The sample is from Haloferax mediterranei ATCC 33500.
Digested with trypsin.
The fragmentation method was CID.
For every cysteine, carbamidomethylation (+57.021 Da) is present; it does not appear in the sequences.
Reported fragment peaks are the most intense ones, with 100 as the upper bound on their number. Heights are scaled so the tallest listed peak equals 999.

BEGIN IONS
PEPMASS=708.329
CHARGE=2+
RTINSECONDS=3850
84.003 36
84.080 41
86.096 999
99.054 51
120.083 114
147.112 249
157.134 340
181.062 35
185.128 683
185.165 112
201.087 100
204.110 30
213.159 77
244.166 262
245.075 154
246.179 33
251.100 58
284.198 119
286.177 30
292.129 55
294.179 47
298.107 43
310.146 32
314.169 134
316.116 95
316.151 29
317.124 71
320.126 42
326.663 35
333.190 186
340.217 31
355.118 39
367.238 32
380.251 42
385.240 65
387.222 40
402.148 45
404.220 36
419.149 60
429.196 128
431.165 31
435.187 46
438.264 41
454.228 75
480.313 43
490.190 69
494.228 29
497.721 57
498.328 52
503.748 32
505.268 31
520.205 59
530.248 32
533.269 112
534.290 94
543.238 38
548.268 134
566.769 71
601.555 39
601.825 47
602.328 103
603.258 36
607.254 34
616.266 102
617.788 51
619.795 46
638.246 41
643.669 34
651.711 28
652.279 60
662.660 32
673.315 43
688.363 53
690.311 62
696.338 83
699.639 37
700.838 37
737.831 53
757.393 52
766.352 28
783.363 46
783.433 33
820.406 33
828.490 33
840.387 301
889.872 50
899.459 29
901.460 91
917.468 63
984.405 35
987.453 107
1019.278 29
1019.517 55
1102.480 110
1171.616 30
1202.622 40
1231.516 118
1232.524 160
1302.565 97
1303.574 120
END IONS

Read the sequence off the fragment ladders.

In neutral form, the 2+ precursor at m/z 708.329 has a mass of 1414.643 Da.

Starting from water plus a proton (19.018), the y series reads from the C-terminus:
y1 147.112: +128.094 = K
y2 333.190: +186.078 = W
y4 533.269: +200.079 = a gap, perhaps A + E
y5 696.338: +163.069 = Y
y6 783.363: +87.025 = S
y7 840.387: +57.024 = G
y8 987.453: +147.066 = F
y9 1102.480: +115.027 = D
y10 1231.516: +129.036 = E
y11 1302.565: +71.049 = A
End of the y ladder to MH+: 113.09 = L/I

b series, read from the N-terminus, starting from a proton (1.007):
b2 185.128: +184.121 = a gap, perhaps A + L/I
b3 314.169: +129.041 = E
b4 429.196: +115.027 = D

These steps get as far as LAEDFGSY[gap 200.079]WK, leaving the gaps open. Any L could be I.

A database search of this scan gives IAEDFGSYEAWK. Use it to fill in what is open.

200.079 = EA (calculated 200.080)
Calculated mass 1414.640 Da; observed 1414.643 Da.

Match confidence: 99%
Ion assignments:
  86.096 imm(L/I)
  185.128 b2
  157.134 a2
  840.387 y7
  147.112 y1
  333.190 y2
  1232.524 y10 isotope
  245.075 int. ED
  314.169 b3
  429.196 b4
  1303.574 y11 isotope
  1231.516 y10
  120.083 imm(F)
  533.269 y4
  1102.480 y9
  987.453 y8
  616.266 y10^2+
  201.087 int. AE
  1302.565 y11
  696.338 y5
  251.100 int. SY
  292.129 int. FGS
  783.363 y6
  84.080 imm(K-NH3)
  543.238 y9-NH3^2+
  607.254 y10-H2O^2+
  286.177 a3
  494.228 y8^2+